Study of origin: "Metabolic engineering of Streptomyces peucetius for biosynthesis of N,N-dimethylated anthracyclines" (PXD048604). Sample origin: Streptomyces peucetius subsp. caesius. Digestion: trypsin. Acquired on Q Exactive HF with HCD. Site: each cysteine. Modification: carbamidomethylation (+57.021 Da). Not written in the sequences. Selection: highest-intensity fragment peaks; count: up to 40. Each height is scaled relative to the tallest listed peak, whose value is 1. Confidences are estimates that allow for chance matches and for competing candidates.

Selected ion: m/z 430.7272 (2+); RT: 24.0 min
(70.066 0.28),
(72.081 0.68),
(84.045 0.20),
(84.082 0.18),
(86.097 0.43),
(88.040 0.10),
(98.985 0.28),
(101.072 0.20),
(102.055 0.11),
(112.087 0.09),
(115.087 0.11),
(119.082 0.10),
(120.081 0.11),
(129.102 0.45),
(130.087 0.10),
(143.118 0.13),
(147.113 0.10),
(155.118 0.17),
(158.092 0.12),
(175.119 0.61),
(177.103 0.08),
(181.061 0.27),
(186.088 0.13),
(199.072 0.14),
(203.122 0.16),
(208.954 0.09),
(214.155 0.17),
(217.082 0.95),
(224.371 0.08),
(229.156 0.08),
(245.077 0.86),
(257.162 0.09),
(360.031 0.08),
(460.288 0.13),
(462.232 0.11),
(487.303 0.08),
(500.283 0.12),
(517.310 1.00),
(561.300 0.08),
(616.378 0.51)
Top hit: DEVGSVVR
How sure: 0.99
Chemical formula: C35H61N11O14
Calculated mass: 859.4399 Da
Explained intensity: 57%
Cleavages seen: 4 of 7
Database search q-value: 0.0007
Residues the ladder does not order: D1-E2, S5-V7
Assignments: y5 517.310 | a2 217.082 | b2 245.077 | imm. V 72.081 | y1 175.119 | y6 616.378 | imm. E-H2O 84.045 | y4 460.288 | y5-NH3 500.283 | y1-NH3 158.092 | imm. E 102.055 | a1 88.040 | y2-NH3 257.162 | imm. R-NH3 112.087